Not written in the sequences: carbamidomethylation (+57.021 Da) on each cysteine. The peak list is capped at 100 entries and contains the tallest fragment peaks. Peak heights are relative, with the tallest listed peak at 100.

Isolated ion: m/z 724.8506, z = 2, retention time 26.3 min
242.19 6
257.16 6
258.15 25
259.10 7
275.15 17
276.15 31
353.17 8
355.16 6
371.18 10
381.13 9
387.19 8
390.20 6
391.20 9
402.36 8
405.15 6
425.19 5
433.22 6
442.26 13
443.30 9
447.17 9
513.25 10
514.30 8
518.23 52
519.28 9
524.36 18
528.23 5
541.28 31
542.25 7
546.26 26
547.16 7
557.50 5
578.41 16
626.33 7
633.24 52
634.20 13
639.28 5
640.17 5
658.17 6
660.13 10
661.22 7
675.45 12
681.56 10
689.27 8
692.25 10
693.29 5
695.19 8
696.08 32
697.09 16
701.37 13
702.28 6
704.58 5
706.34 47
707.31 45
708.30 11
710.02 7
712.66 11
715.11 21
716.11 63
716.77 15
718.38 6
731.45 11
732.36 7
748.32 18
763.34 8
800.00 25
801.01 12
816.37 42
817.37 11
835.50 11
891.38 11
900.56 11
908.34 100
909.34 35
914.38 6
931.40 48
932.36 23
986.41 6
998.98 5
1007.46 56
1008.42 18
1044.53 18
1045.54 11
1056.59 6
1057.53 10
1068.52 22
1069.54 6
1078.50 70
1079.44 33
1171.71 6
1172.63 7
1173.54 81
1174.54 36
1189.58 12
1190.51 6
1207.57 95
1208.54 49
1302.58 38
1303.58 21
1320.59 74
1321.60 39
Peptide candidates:
1) KLEAVCDDLEEK: 99%
PTMs: only the fixed ones; Elemental formula: C60H101N15O24S; Calculated mass: 1447.6865 Da; Mass error: +0.1 ppm; Explained intensity: 66%; Bonds covered: 11 of 11
Annotated peaks: 276.15 is y2+, 405.15 is y3+, 518.23 is y4+, 633.24 is y5+, 748.32 is y6+, 908.34 is y7+, 1007.46 is y8+, 1078.50 is y9+, 1207.57 is y10+, 1320.59 is y11+, 242.19 is b2+, 371.18 is b3+, 442.26 is b4+, 541.28 is b5+, 701.37 is b6+, 816.37 is b7+, 931.40 is b8+, 1044.53 is b9+, 1173.54 is b10+, 1302.58 is b11+, 258.15 is y2-H2O+, 387.19 is y3-H2O+, 353.17 is b3-H2O+, 425.19 is b4-NH3+, 524.36 is b5-NH3+, 914.38 is b8-NH3+, 513.25 is a5+, 716.11 is parent-H2O++, 519.28 is y4+ iso1, 542.25 is b5+ iso1, 634.20 is y5+ iso1, 702.28 is b6+ iso1, 817.37 is b7+ iso1, 909.34 is y7+ iso1, 932.36 is b8+ iso1, 1008.42 is y8+ iso1, 1045.54 is b9+ iso1, 1079.44 is y9+ iso1, 1174.54 is b10+ iso1, 1208.54 is y10+ iso1, 1321.60 is y11+ iso1

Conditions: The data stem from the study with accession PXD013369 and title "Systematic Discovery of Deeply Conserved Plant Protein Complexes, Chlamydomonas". The sample comes from Chlamydomonas reinhardtii. Co-fractionation mass spectrometry (CF-MS) of Chlamydomonas reinhardtii native protein extracts, used to find conserved plant protein complexes. Whole-organism extract of strain UTEX 90 was separated by size exclusion and by ion exchange chromatography. An attempted nuclear extract of the cell-wall-less strain UTEX 2337 was separated by size exclusion. Each fraction was analysed by LC-MS/MS. Sample conditions: run type: fraction series; material: whole cells; fraction: 50. The peptides result from digestion with trypsin. Precursors were fragmented using CID. MS2 resolution: low (0.5 m/z tolerance).